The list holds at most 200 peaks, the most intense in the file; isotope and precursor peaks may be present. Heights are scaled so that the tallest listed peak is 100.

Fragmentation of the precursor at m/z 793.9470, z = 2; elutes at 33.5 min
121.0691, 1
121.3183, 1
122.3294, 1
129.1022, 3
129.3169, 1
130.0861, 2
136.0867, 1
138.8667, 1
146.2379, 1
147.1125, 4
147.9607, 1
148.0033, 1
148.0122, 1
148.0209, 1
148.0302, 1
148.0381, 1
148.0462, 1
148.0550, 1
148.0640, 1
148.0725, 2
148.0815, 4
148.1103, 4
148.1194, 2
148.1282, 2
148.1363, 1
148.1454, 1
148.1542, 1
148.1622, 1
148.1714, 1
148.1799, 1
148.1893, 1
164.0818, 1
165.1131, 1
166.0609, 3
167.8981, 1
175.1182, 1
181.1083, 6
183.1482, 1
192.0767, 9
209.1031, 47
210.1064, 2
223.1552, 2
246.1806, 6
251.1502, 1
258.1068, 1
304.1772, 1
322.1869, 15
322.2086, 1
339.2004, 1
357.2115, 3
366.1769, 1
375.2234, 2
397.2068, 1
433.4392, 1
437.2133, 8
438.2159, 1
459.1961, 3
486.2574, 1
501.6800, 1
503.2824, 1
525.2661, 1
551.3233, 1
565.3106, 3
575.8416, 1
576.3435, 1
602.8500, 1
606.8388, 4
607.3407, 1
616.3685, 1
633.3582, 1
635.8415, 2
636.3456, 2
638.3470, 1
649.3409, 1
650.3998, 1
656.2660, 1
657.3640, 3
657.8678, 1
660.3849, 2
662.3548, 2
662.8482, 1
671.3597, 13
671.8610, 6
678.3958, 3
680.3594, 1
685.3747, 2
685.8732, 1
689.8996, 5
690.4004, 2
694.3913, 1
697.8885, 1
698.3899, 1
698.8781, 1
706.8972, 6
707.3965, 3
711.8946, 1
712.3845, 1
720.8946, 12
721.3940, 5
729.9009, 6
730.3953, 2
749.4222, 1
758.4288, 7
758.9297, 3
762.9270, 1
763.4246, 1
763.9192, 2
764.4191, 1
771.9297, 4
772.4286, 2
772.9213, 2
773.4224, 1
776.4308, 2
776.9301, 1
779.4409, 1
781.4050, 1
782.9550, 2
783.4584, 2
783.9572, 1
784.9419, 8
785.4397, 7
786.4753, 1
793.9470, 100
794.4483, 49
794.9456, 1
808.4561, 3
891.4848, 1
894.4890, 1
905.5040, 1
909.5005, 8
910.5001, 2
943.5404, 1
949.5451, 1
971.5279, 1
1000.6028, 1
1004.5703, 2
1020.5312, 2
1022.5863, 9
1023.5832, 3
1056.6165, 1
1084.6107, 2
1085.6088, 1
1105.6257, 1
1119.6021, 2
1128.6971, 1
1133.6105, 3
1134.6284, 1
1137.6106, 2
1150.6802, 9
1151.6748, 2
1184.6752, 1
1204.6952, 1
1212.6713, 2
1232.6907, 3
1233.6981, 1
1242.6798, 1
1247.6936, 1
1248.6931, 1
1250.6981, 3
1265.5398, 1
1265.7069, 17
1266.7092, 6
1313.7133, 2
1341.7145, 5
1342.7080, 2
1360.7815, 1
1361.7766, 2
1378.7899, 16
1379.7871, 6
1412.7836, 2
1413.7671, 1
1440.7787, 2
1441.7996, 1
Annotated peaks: none made
Call: unassigned

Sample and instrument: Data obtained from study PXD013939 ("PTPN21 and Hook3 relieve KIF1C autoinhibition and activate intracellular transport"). The sample originates from Homo sapiens. Crosslinking mass spectrometry of purified recombinant human KIF1C-GFP to probe intramolecular autoinhibitory contacts between motor domain and stalk. KIF1C was crosslinked alone at physiological salt, alone at high salt, or together with the PTPN21 FERM domain, using BS3 or EDC crosslinkers. Sample details: material: purified recombinant KIF1C-GFP; treatment: none (KIF1C alone); salt: 150 mM NaCl. Digested with trypsin. Spectra from Orbitrap Fusion.